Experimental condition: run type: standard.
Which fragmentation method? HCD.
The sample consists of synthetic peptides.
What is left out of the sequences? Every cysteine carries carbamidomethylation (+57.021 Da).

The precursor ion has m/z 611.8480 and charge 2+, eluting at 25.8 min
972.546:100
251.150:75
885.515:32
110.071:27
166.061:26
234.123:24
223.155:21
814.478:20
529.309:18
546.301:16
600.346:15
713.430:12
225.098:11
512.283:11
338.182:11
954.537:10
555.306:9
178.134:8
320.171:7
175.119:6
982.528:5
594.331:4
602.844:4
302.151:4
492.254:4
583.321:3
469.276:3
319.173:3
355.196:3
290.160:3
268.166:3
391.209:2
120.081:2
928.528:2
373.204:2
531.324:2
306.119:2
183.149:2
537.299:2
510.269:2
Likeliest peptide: LHSATLAPIGSR
Match confidence: 99%
Formula: C53H91N17O16; Precursor error: -1.2 ppm; Bond coverage: 9 of 11; Neutral mass: 1221.681 Da; Order not fixed by the main ion series: P8-I9, G10-S11
Assignments:
imm. H 110.07
y(1) 175.12
a(2) 223.16
internal HS 225.10
b(2) 251.15
internal PIG 268.17
y(3) 319.17
b(3)-H2O 320.17
b(3) 338.18
internal PIGS 355.20
b(4)-H2O 391.21
b(5)-H2O 492.25
b(5) 510.27
y(5)-NH3 512.28
y(5) 529.31
y(11)-H2O(2+) 546.30
y(11)(2+) 555.31
y(6)-NH3 583.32
y(6) 600.35
parent-H2O(2+) 602.84
y(7) 713.43
y(8) 814.48
y(9) 885.52
y(10)-H2O 954.54
y(10) 972.55